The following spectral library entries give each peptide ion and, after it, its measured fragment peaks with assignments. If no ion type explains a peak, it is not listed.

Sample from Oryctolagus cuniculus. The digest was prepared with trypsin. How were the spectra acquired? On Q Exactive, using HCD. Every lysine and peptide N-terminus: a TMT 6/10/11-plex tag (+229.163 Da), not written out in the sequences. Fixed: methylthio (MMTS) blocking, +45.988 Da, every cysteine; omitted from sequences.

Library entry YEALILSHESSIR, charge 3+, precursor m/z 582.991
110.072(100) immonium H
175.119(16) y1
225.098(20) internal SH
230.170(46) whole tag
267.108(14) internal HE
364.688(13) y6(2+)
462.267(24) y4
522.273(18) b2
591.308(32) y5
593.312(73) b3
678.399(14) a4
706.397(58) b4
815.400(29) y7
819.479(19) b5
928.480(17) y8
ID confidence: 0.99

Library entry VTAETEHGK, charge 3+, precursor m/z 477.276
102.055(23) immonium E
110.072(100) immonium H
145.097(2) internal TA-CO
173.092(3) internal TA
195.088(3) internal HG
230.170(23) whole tag
249.098(3) internal EH-H2O
267.109(2) internal EH
285.682(26) y3(2+)
301.243(6) a1
329.238(11) b1
341.197(2) y4-H2O(2+)
376.276(9) y1
400.727(2) y5(2+)
412.275(2) b2-H2O
430.286(12) b2
433.297(67) y2
473.329(3) a3
483.313(2) b3-H2O
501.323(16) b3
551.290(2) y8(2+)
570.356(14) y3
602.371(6) a4
630.366(22) b4
703.418(3) a5
713.403(6) b5-H2O
731.413(11) b5
800.445(2) y5
832.461(4) a6
842.447(3) b6-H2O
860.457(8) b6
ID confidence: 0.99

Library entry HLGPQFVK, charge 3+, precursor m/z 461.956
101.072(10) immonium Q
110.072(15) immonium H
120.081(55) immonium F
155.081(12) internal GP
198.124(8) internal PQ-CO
226.119(23) internal PQ
230.170(69) whole tag
240.660(8) b2(2+)
269.170(22) b3(2+)
339.234(17) a1
359.249(5) y1-NH3
367.229(100) b1
376.275(94) y1
381.727(18) b5(2+)
452.318(9) a2
475.345(42) y2
480.312(27) b2
537.334(85) b3
622.413(36) y3
733.445(13) y4-NH3
750.472(8) y4
762.446(11) b5
ID confidence: 0.99

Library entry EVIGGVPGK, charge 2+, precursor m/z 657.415
230.170(86) whole tag
331.218(20) a1
359.213(63) b1
376.276(12) y1
430.287(16) a2
458.282(44) b2
530.350(100) y3
571.366(14) b3
628.387(20) b4
685.406(27) b5
743.459(25) y6
756.478(22) a6
784.475(31) b6
856.545(19) y7
955.617(11) y8
ID confidence: 0.99

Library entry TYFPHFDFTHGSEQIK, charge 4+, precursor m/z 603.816
101.071(5) immonium Q
102.055(4) immonium E
110.072(100) immonium H
120.081(53) immonium F
136.076(7) immonium Y
195.088(6) internal HG
207.124(5) internal PH-CO
230.170(14) whole tag
235.108(3) internal FD-CO
235.119(6) internal PH
239.114(3) internal TH
263.103(5) internal FD
331.218(8) b1
376.275(43) y1
438.234(13) b5(2+)
466.286(6) a2
489.359(17) y2
494.281(38) b2
511.768(3) b6(2+)
514.290(5) y7(2+)
569.281(20) b7(2+)
600.391(8) y3-NH3
613.356(9) a3
617.417(9) y3
641.349(49) b3
642.811(3) b8(2+)
643.315(4) b8(2+) 13C
684.335(8) b9-H2O(2+)
693.341(3) b9(2+)
738.404(3) b4
746.462(4) y4
833.488(4) y5
875.458(4) b5
890.511(10) y6
1027.565(3) y7
ID confidence: 0.99

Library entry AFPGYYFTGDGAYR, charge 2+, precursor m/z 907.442
112.087(6) immonium R-NH3
120.081(15) immonium F
136.076(45) immonium Y
155.081(10) internal PG
158.092(13) y1-NH3
175.119(39) y1
230.170(76) whole tag
273.212(44) a1
301.207(100) b1
318.144(16) internal PGY
321.155(18) y2-NH3
338.182(4) y2
420.280(34) a2
448.275(49) b2
466.240(95) y4
481.207(7) internal PGYY
602.349(8) b4
638.289(5) y6
737.418(8) a5
739.336(6) y7
765.412(14) b5
886.405(8) y8
928.475(11) b6
1049.465(9) y9
1075.544(4) b7
1269.552(8) y11
1348.636(5) b10
1366.605(33) y12
1513.672(9) y13
ID confidence: 0.99